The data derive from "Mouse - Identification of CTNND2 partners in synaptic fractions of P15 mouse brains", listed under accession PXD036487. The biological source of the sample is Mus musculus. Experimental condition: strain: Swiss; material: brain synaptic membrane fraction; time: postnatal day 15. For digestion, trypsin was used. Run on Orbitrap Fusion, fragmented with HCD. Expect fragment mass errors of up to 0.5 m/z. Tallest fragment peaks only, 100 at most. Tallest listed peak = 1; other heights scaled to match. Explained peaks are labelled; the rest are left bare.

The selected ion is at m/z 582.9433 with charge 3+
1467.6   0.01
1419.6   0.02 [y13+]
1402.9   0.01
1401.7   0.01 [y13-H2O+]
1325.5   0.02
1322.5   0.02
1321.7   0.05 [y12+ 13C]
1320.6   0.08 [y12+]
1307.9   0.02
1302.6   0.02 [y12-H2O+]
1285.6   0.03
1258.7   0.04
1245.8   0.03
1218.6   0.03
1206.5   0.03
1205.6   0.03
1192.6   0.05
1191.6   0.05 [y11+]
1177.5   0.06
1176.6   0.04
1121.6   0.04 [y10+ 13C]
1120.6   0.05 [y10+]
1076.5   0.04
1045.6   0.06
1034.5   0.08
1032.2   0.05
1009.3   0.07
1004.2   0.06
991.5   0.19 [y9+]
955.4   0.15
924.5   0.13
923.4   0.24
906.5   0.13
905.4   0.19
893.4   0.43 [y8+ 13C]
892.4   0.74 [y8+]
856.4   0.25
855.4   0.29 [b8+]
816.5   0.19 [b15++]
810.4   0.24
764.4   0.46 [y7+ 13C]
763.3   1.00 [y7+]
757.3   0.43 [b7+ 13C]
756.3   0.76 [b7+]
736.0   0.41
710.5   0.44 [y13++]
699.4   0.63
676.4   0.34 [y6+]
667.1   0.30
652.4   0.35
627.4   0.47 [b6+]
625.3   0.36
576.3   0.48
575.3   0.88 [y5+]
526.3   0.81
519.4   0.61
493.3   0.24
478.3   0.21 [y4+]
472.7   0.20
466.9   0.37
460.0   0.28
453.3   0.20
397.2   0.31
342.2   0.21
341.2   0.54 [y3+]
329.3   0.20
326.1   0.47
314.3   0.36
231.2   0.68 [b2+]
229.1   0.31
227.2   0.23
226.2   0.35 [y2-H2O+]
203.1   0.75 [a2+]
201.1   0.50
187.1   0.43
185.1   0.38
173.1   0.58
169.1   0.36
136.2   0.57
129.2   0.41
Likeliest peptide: TEPVEAEVESTPHPQP, high, 99%
Formula: C75H115N19O29
Theoretical neutral mass: 1745.8108 Da
Mass error: -1.6 ppm
Matched intensity: 43%
Bonds covered: 13 of 15
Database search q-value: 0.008
Precursor neutral mass: 1745.808 Da
Termini: one end was not made by the enzyme
Residues whose order the peaks leave open: T1-E2, P14-Q15